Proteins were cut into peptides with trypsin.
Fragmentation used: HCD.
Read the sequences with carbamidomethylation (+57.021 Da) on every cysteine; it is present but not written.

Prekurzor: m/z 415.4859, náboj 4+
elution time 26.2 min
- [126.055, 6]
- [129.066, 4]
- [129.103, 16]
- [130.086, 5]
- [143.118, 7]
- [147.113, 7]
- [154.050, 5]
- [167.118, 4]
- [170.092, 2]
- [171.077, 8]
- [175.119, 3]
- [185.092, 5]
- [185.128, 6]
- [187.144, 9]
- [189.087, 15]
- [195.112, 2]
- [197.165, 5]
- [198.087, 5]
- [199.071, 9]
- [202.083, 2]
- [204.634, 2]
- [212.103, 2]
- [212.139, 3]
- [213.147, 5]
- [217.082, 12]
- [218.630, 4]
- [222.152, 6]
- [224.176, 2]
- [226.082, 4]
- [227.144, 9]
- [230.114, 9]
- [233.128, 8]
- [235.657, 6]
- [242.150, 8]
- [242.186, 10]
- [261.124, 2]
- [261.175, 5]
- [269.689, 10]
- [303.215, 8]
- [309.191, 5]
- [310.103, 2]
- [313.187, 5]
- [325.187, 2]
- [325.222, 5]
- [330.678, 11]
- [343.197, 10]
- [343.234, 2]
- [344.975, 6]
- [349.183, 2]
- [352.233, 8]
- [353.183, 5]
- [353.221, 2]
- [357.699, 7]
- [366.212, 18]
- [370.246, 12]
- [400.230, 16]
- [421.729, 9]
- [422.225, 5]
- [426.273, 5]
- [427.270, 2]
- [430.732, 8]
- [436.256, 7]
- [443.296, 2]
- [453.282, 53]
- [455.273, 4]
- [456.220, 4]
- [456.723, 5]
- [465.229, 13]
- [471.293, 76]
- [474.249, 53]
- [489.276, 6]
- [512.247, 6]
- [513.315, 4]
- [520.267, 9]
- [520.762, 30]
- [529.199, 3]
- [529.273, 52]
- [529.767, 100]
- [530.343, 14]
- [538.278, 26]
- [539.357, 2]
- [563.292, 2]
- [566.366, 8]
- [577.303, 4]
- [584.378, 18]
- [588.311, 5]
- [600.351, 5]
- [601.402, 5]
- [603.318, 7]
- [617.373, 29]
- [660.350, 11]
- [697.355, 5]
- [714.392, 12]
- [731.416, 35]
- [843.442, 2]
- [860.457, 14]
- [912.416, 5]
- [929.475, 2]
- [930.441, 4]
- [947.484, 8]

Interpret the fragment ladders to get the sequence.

Precursor m/z 415.4859, charge 4+, neutral mass 1657.914 Da.

y series | from C-terminus | start H2O + H+ (19.018):
y1 147.113: +128.095 = K
y2 303.215: +156.102 = R
y4 530.343: +227.128 = a gap that could be A + R, or L/I + N, or Q + V
y5 617.373: +87.030 = S
y6 731.416: +114.043 = N
y7 860.457: +129.041 = E
y8 947.484: +87.027 = S
From: last y ion; to: whole peptide (MH+); difference: 711.44 = residues left unassigned

b ladder as read from the N-terminus, with a proton (1.007) as the base:
b2 242.186: +241.179 = a gap that could be K + L/I
b3 370.246: +128.060 = Q
b4 471.293: +101.047 = T
b5 584.378: +113.085 = L/I

Across the two ladders, b 584.378 to the complement of y 947.484: 128.07 = Q

Combined: [gap 241.179]QTLQSENS[gap 227.128]RK. These steps give only the mass of each gap. L stands for leucine or isoleucine, which have the same mass.

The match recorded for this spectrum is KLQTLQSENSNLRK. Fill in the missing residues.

KL accounts for the 241.179 gap (calc. 241.179).
NL accounts for the 227.128 gap (calc. 227.127).
The peptide's calculated mass is 1657.911 Da.

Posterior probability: 99%
Marked peaks: 529.77: y9-17^2 | 471.29: b4 | 474.25: y8^2 | 453.28: b4-18 | 529.27: y9-18^2 | 731.42: y6 | 617.37: y5 | 538.28: y9^2 | 584.38: b5 | 366.21: y6^2 | 400.23: b7^2 | 129.10: y1-18 | 189.09: internal SE-28 | 530.34: y4 | 860.46: y7 | 217.08: internal SE | 714.39: y6-17 | 370.25: b3 | 242.19: b2 | 343.20: internal LQT | 227.14: b4-18^2 | 421.73: y7-18^2 | 199.07: internal SE-18 | 230.11: internal QT | 242.15: internal LQ | 430.73: y7^2 | 566.37: b5-18 | 303.22: y2 | 352.23: b3-18 | 947.48: y8 | 147.11: y1 | 357.70: y6-17^2 | 600.35: y5-17 | 130.09: y1-17 | 309.19: y5^2 | 422.23: y7-17^2 | 513.32: y4-17 | 325.19: internal LQT-18 | 929.48: y8-18 | 202.08: internal NS | 212.10: internal QT-18 | 843.44: y7-17 | 443.30: a4 | 353.22: b3-17 | 224.18: b2-18